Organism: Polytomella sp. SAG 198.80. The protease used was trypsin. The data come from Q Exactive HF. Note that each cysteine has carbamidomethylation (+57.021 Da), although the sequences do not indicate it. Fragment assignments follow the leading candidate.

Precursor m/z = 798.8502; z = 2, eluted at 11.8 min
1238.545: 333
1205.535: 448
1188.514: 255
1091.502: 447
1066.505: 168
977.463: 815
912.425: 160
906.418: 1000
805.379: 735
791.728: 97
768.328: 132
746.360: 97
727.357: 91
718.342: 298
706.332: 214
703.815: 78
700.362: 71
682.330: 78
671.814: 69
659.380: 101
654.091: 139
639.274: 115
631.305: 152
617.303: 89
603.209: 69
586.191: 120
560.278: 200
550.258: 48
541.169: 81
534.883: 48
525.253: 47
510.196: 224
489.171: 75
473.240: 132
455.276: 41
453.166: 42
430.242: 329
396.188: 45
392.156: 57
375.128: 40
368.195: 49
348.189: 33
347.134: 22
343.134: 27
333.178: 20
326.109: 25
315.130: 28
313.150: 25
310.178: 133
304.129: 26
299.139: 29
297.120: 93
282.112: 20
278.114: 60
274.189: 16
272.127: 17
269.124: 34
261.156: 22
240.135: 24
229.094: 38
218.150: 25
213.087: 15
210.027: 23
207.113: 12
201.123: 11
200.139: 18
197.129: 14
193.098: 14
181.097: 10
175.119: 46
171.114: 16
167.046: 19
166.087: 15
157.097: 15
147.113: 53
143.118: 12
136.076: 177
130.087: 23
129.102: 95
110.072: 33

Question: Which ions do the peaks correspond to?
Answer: y1 (147.11) | y2 (310.18) | y3 (473.24) | y4 (560.28) | y5 (631.31) | y6 (718.34) | y7 (805.38) | y8 (906.42) | y9 (977.46) | y10 (1091.50) | y11 (1205.54) | b3 (278.11) | b4 (392.16) | y1-H2O (129.10) | y1-NH3 (130.09) | y11-NH3 (1188.51) | b4-NH3 (375.13) | b5-NH3 (489.17) | b6-NH3 (603.21) | int NN (229.09) | int NNN (343.13) | imm Y (136.08)

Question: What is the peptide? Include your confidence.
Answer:
1. GGYNNNATSSASYYK, firm, 99%

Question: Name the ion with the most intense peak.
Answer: The peak at m/z 906.418 is the ion y8, which here means the last 8 residues (TSSASYYK), charge 1+.

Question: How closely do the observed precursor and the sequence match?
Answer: Calc. m/z 798.8499, error +0.4 ppm.

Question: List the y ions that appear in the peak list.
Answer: y1, y2, y3, y4, y5, y6, y7, y8, y9, y10 and y11.

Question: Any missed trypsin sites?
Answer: No missed cleavages.